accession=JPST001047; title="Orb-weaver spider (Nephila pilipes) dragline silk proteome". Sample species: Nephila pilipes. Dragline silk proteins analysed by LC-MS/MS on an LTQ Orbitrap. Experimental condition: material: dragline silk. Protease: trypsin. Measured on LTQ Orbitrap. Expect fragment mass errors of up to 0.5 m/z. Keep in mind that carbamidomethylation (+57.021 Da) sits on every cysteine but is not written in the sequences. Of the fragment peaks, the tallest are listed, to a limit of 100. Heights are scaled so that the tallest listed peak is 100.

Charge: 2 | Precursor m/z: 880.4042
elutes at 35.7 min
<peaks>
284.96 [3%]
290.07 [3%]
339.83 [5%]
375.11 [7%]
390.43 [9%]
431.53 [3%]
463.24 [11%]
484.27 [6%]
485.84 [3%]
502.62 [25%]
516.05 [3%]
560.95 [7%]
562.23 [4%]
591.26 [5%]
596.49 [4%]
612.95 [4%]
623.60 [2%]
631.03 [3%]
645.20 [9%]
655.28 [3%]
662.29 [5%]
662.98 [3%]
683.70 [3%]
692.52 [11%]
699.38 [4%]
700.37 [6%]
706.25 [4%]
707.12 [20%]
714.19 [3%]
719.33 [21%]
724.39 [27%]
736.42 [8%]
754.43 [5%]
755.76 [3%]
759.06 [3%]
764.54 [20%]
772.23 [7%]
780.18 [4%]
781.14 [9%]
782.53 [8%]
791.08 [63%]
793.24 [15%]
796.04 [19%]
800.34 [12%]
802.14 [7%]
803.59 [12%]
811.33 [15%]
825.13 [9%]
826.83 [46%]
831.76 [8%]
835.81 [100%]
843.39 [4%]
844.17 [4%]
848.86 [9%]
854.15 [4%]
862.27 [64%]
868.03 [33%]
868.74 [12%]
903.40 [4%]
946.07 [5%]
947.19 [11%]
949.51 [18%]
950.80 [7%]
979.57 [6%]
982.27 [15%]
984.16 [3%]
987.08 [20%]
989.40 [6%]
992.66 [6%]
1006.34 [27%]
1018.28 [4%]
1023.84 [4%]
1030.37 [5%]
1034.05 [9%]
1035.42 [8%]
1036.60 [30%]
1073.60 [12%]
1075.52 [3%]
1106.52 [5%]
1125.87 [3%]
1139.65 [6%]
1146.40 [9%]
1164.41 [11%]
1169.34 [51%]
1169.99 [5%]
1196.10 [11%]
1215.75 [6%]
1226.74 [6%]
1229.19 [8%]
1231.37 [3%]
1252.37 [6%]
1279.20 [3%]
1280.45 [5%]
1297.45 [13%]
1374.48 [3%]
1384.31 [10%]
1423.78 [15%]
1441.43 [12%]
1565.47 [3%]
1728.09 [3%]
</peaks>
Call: QQGPGQQGPAGYGASGSAAA 0.99
Elemental formula: C72H110N24O28 | Theoretical neutral mass: 1758.7921 Da | Precursor mass error: +1.0 ppm | Explained intensity: 28% | Bonds covered: 9 of 19 | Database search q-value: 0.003 | Order not shown by the fragments: Q1-Q6, P9-A10, G13-A14, S17-A20
Ions assigned: 463.24 = y6, 591.26 = y8, 754.43 = y9, 811.33 = y10, 979.57 = y12, 1036.60 = y13, 1164.41 = y14, 724.39 = b7, 781.14 = b8, 949.51 = b10, 1006.34 = b11, 1169.34 = b12, 1297.45 = b14, 1384.31 = b15, 1441.43 = b16, 793.24 = y10-H2O, 1018.28 = y13-H2O, 1146.40 = y14-H2O, 706.25 = b7-H2O, 707.12 = b7-NH3, 989.40 = b11-NH3, 1280.45 = b14-NH3